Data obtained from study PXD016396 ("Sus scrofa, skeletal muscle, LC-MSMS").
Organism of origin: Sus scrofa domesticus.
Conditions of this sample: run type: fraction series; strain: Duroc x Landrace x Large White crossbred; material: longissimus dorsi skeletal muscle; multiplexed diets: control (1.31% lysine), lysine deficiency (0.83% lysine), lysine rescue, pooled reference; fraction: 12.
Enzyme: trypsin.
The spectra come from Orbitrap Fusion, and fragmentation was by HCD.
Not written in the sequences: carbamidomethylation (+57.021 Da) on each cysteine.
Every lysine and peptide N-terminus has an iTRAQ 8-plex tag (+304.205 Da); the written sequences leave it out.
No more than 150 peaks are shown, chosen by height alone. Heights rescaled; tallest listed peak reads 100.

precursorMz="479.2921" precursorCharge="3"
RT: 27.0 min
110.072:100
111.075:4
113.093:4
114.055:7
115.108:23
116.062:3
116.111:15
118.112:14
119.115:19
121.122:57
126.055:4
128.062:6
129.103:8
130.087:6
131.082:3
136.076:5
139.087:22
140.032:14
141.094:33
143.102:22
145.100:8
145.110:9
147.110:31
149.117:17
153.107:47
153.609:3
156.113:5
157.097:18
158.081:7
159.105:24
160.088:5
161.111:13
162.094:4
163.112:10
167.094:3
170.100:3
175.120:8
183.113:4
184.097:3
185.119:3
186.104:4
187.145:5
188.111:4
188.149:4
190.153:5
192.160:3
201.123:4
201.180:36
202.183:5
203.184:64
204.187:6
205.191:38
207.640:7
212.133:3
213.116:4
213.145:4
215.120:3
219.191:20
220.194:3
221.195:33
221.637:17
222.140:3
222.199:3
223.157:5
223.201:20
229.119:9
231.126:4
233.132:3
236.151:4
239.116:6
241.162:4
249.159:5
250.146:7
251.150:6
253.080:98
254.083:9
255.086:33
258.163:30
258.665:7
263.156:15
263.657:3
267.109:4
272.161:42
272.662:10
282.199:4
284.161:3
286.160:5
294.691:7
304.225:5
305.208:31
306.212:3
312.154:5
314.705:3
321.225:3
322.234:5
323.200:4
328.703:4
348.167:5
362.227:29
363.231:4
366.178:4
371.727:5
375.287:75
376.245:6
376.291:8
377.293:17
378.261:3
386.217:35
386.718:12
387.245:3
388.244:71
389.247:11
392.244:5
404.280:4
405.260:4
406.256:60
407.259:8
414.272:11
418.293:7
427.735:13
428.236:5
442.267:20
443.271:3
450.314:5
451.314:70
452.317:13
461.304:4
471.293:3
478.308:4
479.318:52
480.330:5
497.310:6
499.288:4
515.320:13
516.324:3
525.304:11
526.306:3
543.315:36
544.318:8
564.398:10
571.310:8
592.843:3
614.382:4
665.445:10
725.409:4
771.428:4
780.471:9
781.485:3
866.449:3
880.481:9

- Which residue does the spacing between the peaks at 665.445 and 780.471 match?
  Subtraction gives 115.026, which matches the residue mass of aspartate (D) (115.027).

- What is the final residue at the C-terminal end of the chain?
  Lysine [K].

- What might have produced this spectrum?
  {"THLDTLK": 0.99}

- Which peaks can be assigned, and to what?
  110.072 [Imm-H]; 111.075 [Imm-H 13C]; 115.108 [reporter]; 116.111 [reporter]; 118.112 [reporter]; 119.115 [reporter]; 121.122 [reporter]; 263.156 [b2-H2O++]; 263.657 [b2-H2O++ 13C]; 272.161 [b2++]; 272.662 [b2++ 13C]; 305.208 [cleaved tag]; 306.212 [cleaved tag 13C]; 328.703 [b3++]; 378.261 [a1]; 386.217 [b4++]; 386.718 [b4++ 13C]; 406.256 [b1]; 407.259 [b1 13C]; 427.735 [b5-H2O++]; 428.236 [b5-H2O++ 13C]; 451.314 [y1]; 452.317 [y1 13C]; 515.320 [a2]; 516.324 [a2 13C]; 525.304 [b2-H2O]; 526.306 [b2-H2O 13C]; 543.315 [b2]; 544.318 [b2 13C]; 564.398 [y2]; 665.445 [y3]; 771.428 [b4]; 780.471 [y4]

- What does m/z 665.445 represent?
  Ion: y3. m/z: 665.445. Corresponds to the last 3 residues (TLK), charge 1+.

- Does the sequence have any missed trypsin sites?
  None present.

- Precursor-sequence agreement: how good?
  Computed m/z 479.2958, giving -7.7 ppm error.